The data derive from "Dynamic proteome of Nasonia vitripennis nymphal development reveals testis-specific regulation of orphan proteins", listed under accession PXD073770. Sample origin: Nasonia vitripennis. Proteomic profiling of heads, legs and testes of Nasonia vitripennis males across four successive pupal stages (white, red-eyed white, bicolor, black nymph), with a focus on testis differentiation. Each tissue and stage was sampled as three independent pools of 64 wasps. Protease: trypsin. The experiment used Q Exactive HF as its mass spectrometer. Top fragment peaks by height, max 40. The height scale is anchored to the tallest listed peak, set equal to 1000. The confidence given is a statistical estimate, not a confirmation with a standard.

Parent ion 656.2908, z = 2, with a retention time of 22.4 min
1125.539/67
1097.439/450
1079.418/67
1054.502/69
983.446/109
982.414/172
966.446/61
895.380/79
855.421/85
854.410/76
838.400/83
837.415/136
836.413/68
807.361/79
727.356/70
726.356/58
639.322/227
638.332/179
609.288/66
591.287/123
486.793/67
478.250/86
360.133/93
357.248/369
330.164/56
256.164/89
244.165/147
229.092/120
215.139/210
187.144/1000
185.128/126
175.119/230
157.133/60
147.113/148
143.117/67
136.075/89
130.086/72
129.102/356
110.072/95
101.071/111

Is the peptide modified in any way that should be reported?
Modifications to report: none.

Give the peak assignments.
147.113 -> y1 | 478.250 -> y4 | 609.288 -> y5 | 895.380 -> y8 | 982.414 -> y9 | 1097.439 -> y10 | 215.139 -> b2 | 330.164 -> b3 | 129.102 -> y1-H2O | 130.086 -> y1-NH3 | 187.144 -> a2

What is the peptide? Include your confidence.
- TLDSGNDMTTEK: near certain, 99%

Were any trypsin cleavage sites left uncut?
No, none.

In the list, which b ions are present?
b2 and b3.

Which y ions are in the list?
y1, y4, y5, y8, y9 and y10.